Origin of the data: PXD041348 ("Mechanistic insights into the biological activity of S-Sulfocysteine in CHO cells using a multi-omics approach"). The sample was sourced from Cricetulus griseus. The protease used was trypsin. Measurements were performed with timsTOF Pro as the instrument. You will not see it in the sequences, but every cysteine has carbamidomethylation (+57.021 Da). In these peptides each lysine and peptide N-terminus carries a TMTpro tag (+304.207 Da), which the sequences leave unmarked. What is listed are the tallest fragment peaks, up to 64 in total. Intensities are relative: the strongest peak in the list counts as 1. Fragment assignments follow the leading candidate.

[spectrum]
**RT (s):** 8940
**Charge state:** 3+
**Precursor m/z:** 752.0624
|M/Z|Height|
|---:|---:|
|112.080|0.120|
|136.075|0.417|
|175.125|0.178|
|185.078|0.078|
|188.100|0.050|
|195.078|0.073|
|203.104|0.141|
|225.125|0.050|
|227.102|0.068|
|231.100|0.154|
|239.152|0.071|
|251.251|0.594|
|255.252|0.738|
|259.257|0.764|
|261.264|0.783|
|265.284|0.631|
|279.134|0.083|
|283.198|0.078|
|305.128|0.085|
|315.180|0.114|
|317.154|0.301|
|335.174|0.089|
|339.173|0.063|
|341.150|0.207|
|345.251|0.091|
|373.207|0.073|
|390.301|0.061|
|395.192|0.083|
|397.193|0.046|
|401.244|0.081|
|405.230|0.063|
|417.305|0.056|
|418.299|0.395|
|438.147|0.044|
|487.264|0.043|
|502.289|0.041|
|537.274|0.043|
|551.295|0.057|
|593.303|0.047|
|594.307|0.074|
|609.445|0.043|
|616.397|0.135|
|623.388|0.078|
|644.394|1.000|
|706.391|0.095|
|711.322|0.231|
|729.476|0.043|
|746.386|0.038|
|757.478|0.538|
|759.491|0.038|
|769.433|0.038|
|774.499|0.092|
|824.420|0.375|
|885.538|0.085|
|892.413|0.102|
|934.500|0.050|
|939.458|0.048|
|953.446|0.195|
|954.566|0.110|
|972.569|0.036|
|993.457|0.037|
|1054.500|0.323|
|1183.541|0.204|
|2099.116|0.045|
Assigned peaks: 551.30 (y4), 711.32 (y5 +C), 953.45 (y7 +EL), 1054.50 (y8 +T), 1183.54 (y9 +E), 418.30 (b1 +L), 644.39 (b3 +PE), 757.48 (b4 +L), 885.54 (b5 +Q), 972.57 (b6 +S), 954.57 (b6-H2O), 390.30 (a1), 616.40 (a3), 746.39 (parent-NH3^3+), 438.15 (int(CYN)), 136.08 (imm Y)
Proposed peptide: LPELQSVETELCYNVR
Estimated confidence: high
PTMs: only the fixed ones | Calculated mass: 2253.1636 Da | Mass error: +0.8 ppm | Bonds covered: 10 of 15 | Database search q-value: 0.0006 | Stretches of unproven order: P2-E3, E10-L11, Y13-R16